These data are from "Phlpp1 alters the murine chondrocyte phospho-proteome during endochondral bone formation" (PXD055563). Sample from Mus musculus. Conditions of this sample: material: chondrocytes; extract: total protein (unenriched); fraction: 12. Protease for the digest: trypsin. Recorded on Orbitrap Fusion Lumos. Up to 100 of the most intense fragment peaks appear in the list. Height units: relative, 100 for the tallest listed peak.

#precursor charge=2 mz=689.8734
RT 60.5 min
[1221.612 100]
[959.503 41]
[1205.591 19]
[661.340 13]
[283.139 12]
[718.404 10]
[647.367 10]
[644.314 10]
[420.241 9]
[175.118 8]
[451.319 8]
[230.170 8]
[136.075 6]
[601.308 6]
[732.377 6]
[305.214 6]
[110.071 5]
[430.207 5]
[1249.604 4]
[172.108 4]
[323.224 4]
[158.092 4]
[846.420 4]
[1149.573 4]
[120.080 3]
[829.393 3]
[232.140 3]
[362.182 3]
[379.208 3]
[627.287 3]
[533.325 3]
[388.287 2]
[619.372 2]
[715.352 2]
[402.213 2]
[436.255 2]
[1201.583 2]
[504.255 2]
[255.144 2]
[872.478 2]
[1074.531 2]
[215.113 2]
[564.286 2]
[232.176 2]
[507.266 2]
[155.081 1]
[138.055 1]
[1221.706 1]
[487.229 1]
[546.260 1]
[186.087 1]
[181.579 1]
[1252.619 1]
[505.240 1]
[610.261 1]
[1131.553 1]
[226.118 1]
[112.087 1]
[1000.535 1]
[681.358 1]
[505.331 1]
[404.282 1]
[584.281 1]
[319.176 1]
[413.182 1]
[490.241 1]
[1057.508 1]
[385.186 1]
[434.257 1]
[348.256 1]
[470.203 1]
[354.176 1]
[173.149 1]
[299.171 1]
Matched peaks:
112.087 R-NH3 immonium
120.080 F immonium
158.092 y1-NH3
175.118 y1
215.113 y2-NH3
226.118 int APG
232.140 y2
283.139 int NAP
299.171 int LNA
305.214 cleaved tag
354.176 int APGQ
362.182 y3-NH3
379.208 y3
420.241 b1
430.207 int PGQF
487.229 int PGQFG
490.241 y4-NH3
505.331 a2
507.266 y4
533.325 b2
564.286 y5
619.372 a3
644.314 y6-NH3
647.367 b3
661.340 y6
681.358 parent-NH3^2
715.352 y7-NH3
718.404 b4
732.377 y7
829.393 y8-NH3
846.420 y8
872.478 b6
959.503 y9
1000.535 b7
Candidate: [+304.2071]-DLNAPGQFGR
Estimated confidence: near certain
Molecular formula: C54[13C]7H96N16[15N]2O18; Calculated monoisotopic mass: 1377.7326 Da; Error: -0.2 ppm; Intensity explained: 46%; Bonds covered: 9 of 9; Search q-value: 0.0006; From protein: Polypeptide N-acetylgalactosaminyltransferase 5 (Galnt5, Q8C102); Taxon: Mus musculus; Residues whose order the peaks leave open: none